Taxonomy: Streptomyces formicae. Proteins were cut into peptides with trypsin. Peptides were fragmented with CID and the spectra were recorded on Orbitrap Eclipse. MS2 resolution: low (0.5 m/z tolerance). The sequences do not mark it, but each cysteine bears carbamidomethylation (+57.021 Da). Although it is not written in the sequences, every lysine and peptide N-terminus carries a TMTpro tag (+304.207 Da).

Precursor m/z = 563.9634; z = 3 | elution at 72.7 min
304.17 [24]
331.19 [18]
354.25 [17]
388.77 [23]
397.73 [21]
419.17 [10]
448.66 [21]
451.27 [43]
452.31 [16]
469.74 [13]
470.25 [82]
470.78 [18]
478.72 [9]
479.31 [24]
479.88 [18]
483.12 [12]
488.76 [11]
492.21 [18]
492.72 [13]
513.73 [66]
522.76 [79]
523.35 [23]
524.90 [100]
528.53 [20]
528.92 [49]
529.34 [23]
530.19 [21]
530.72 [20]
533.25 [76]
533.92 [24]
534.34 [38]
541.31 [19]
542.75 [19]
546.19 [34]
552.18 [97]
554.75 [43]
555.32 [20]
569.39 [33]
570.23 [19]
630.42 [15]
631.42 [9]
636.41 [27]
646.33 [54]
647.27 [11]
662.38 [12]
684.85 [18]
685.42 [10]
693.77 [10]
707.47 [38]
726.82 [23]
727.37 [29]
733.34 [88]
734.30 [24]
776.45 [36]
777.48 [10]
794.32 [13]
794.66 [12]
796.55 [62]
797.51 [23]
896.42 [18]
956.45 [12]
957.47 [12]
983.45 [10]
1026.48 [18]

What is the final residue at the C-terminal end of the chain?
The residue is arginine (R).

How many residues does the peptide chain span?
A total of 12 residues.

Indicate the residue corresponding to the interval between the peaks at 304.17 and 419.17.
Gap 115.00: aspartate (D), residue mass 115.03.

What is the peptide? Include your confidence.
FIAASYSINDER
Certainty: very high

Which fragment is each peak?
304.17 y2 | 419.17 y3 | 448.66 y7++ | 470.25 b6-H2O++ | 479.31 b6++ | 492.21 y8++ | 522.76 b7++ | 533.25 y4 | 636.41 b3 or b9++ | 646.33 y5 | 647.27 y5 isotope | 707.47 b4 | 733.34 y6 | 734.30 y6 isotope | 776.45 b5-H2O | 777.48 b5-H2O isotope | 896.42 y7 | 983.45 y8

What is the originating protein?
Glutamate-binding protein of ABC transporter system (KY5_5909c, A0A291QHD0), residues 101 to 112.